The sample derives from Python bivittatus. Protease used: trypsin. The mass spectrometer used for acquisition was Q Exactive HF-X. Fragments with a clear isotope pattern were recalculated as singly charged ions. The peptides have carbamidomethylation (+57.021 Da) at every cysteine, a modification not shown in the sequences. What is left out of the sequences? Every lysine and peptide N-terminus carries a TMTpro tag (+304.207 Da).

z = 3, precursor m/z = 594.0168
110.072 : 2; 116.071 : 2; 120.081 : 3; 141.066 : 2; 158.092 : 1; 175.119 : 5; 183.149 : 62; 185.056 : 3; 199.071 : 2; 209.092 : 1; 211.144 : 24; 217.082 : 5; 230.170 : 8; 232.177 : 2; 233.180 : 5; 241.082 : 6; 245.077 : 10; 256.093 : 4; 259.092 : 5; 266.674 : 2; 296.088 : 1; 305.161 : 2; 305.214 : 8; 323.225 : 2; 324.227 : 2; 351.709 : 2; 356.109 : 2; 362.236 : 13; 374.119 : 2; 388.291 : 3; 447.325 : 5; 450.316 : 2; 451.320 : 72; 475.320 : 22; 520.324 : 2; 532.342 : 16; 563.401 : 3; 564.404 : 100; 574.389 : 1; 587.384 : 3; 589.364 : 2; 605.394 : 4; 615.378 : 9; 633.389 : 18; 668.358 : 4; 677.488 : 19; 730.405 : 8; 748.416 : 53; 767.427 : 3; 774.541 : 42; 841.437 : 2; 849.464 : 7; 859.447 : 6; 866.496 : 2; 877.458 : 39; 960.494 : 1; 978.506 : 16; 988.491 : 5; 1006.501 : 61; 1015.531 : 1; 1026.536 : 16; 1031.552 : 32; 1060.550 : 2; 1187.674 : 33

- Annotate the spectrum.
  451.320 y1 +K; 564.404 y2 +L; 677.488 y3 +I; 774.541 y4 +P; 362.236 b1 +G; 475.320 b2 +L; 532.342 b3 +G; 633.389 b4 +T; 748.416 b5 +D; 877.458 b6 +E; 1006.501 b7 +E; 615.378 b4-H2O; 730.405 b5-H2O; 859.447 b6-H2O; 988.491 b7-H2O; 447.325 a2; 605.394 a4; 849.464 a6; 978.506 a7; 183.149 internal PI-CO; 199.071 internal TD-H2O; 211.144 internal PI; 217.082 internal TD; 241.082 internal EE-H2O; 245.077 internal DE; 259.092 internal EE; 324.227 internal PIL; 356.109 internal DEE-H2O; 374.119 internal DEE; 305.214 intact tag

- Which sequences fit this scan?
  GLGTDEEPILK, 0.99